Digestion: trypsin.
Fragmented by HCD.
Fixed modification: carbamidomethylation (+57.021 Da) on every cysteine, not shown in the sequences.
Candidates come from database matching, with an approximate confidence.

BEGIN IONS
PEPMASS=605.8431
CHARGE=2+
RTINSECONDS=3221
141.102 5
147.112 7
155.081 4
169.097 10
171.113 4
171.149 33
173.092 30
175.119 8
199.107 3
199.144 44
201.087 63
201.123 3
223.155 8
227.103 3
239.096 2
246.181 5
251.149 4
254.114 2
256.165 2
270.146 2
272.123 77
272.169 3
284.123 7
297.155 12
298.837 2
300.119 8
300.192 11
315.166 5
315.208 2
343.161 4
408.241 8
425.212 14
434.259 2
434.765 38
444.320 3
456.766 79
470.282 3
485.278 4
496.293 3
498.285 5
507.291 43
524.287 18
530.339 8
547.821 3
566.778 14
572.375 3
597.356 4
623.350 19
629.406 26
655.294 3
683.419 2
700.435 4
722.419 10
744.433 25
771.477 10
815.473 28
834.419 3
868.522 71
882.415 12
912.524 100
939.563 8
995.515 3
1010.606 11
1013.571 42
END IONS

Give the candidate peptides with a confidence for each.
AEAAPAQQVVVK
How sure: very strong, 99%

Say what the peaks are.
  272.123 b3
  868.522 y8
  201.087 b2
  434.765 y8++
  173.092 a2
  623.350 int PAQQVV
  425.212 int PAQQ
  297.155 int PAQ
  1010.606 y10
  771.477 y7
  939.563 y9
  147.112 y1
  246.181 y2
  315.166 a4
  343.161 b4
  700.435 y6
  572.375 y5
  444.320 y4
  470.282 y9++
  254.114 b3-H2O

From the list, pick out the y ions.
y1, y2, y4, y5, y6, y7, y8, y9 and y10.